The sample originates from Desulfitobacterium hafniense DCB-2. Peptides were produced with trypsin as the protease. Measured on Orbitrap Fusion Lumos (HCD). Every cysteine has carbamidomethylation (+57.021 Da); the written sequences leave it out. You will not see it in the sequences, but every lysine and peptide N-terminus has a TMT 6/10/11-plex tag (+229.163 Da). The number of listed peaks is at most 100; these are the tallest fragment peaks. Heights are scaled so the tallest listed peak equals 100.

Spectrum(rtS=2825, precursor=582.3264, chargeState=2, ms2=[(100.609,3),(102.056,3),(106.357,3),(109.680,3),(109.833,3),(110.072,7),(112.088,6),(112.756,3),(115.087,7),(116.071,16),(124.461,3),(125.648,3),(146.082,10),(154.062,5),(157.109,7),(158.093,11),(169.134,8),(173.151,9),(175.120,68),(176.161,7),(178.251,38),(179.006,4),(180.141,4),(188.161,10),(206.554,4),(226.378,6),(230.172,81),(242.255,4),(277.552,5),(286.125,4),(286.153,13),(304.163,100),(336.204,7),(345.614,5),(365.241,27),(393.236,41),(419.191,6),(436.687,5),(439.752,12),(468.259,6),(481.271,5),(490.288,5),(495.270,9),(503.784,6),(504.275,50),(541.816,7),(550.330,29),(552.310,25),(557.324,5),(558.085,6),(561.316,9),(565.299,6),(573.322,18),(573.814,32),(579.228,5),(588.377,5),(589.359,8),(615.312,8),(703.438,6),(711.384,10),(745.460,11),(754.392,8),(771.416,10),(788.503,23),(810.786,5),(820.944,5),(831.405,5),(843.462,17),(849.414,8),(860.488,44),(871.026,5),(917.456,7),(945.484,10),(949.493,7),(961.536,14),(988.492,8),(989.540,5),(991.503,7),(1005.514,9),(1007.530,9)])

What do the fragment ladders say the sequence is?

Converting the precursor at m/z 582.3264 (2+) to neutral mass gives 1162.638 Da.

y-ion series, C-terminus onward, starting at 19.018 (water plus a proton):
y1 175.120: +156.102 = R
y2 304.163: +129.043 = E
y3 419.191: +115.028 = D
y ion 771.416: +352.225 = a gap (residues unknown)
What remains between the final y ion and the whole peptide (MH+)? 392.23 = Y with the terminal +229.16

From a start of one proton (1.007), the b ions read from the N-terminal end:
b1 393.236: +392.229 = Y with the terminal +229.16
b2 490.288: +97.052 = P
b3 589.359: +99.071 = V
b4 745.460: +156.101 = R
b5 860.488: +115.028 = D
b6 989.540: +129.052 = E
Gap between the last b ion and the whole peptide (MH+, less water): 156.09 = R

The matched peptide reads YPVRDER and has a calculated mass of 1162.630 Da.

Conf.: 99%
Identified fragments: 102.056 imm(E), 112.088 imm(R-NH3), 157.109 y1-H2O, 158.093 y1-NH3, 175.120 y1, 230.172 intact tag, 286.153 y2-H2O, 304.163 y2, 365.241 a1, 393.236 b1, 419.191 y3, 468.259 internal-PVRD, 490.288 b2, 495.270 b6(2+), 573.322 prec-H2O(2+), 573.814 prec-NH3(2+), 589.359 b3, 745.460 b4, 754.392 y6-NH3, 771.416 y6, 843.462 b5-NH3, 860.488 b5, 961.536 a6, 989.540 b6